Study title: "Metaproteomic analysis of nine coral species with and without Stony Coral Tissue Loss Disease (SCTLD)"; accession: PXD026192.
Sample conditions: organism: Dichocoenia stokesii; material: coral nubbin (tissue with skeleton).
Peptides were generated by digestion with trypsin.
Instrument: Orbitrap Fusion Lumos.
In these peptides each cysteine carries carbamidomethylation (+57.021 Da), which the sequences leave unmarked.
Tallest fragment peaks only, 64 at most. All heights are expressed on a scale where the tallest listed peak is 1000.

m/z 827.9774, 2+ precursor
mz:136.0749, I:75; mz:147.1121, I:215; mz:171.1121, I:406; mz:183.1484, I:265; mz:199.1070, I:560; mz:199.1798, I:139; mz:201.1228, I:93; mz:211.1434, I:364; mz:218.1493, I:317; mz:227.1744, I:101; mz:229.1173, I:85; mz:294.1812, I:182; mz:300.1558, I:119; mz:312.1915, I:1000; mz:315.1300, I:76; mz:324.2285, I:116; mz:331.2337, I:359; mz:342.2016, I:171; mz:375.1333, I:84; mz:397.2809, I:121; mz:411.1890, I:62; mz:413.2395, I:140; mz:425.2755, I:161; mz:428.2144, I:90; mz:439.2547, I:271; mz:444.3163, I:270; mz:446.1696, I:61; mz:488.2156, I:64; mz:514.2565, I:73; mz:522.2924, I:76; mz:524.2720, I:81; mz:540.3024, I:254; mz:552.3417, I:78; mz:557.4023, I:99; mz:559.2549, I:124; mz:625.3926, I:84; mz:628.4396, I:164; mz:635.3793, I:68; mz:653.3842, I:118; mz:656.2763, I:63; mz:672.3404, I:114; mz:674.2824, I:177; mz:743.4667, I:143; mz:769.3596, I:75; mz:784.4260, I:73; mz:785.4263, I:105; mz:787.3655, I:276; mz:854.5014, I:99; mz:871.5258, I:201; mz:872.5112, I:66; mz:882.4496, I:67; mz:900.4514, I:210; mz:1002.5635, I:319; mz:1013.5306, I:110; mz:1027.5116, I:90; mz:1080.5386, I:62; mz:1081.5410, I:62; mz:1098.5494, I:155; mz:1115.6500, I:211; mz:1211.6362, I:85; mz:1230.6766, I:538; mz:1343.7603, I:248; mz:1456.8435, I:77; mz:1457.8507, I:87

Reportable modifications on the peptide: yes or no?
No, nothing to report.

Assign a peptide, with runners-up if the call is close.
TPLIDLMQDALILAK 0.99

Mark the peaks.
312.1915 = b3 | 199.1070 = b2 | 1230.6766 = y11 | 171.1121 = a2 | 211.1434 = int(PL) | 331.2337 = y3 | 1002.5635 = y9 | 218.1493 = y2 | 439.2547 = int(PLID) | 444.3163 = y4 | 183.1484 = int(PL-28) | 540.3024 = b5 | 1343.7603 = y12 | 147.1121 = y1 | 1115.6500 = y10 | 871.5258 = y8 | 294.1812 = b3-18 | 342.2016 = int(LID) | 628.4396 = y6 | 425.2755 = b4 | 1098.5494 = b10 | 743.4667 = y7 | 413.2395 = int(DALI) | 199.1798 = int(LI-28) | 397.2809 = a4 | 300.1558 = int(DAL) | 653.3842 = b6 | 324.2285 = int(PLI) | 227.1744 = int(LI) | 557.4023 = y5 | 854.5014 = y8-17 | 201.1228 = y2-17 | 428.2144 = int(QDAL) | 1027.5116 = b9 | 1457.8507 = y13 13C | 1211.6362 = b11 | 229.1173 = int(ID) | 375.1333 = int(MQD) | 625.3926 = a6 | 552.3417 = int(PLIDL) | 1456.8435 = y13 | 315.1300 = int(QDA) | 522.2924 = b5-18 | 784.4260 = b7 | 635.3793 = b6-18 | 488.2156 = int(DLMQ) | 1081.5410 = b10-18 13C | 1080.5386 = b10-18 | 446.1696 = int(MQDA)